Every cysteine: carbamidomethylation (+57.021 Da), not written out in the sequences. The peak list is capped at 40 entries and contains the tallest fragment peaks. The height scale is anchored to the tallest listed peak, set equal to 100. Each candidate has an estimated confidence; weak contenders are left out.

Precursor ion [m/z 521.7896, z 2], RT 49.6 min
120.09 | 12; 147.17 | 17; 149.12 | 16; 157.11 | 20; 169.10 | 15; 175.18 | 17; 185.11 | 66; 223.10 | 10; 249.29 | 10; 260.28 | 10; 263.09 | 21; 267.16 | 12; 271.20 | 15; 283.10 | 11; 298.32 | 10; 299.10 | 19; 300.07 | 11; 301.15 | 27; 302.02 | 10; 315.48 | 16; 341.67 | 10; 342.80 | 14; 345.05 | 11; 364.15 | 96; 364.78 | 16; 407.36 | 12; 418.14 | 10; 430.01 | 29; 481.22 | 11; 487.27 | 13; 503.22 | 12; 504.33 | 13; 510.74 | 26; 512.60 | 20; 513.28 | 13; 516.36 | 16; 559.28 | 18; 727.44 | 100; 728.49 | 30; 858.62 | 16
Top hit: IAMPAEIAAR - firm
Molecular formula: C45H79N13O13S
Intensity explained: 47%
Bonds covered: 4 of 9
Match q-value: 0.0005
Order not fixed by the main ion series: I1-A2, P4-A5, E6-A9
Marked peaks:
  175.18 y1 +R
  559.28 y5
  727.44 y7 +PA
  364.15 y7++
  858.62 y8 +M
  185.11 b2 +IA
  157.11 a2 or y1-H2O
  430.01 y8++ or y4
  728.49 y7 iso1

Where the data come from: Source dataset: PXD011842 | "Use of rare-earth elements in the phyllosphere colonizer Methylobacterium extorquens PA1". The biological material was derived from Methylorubrum extorquens PA1. The sample: strain: PA1; material: bacterial cells; setting: in planta (Arabidopsis thaliana phyllosphere). Proteolysis was carried out with trypsin. Precursors were fragmented using HCD; instrument: Orbitrap Fusion. Fragment masses are of low resolution, good to about 0.5 m/z.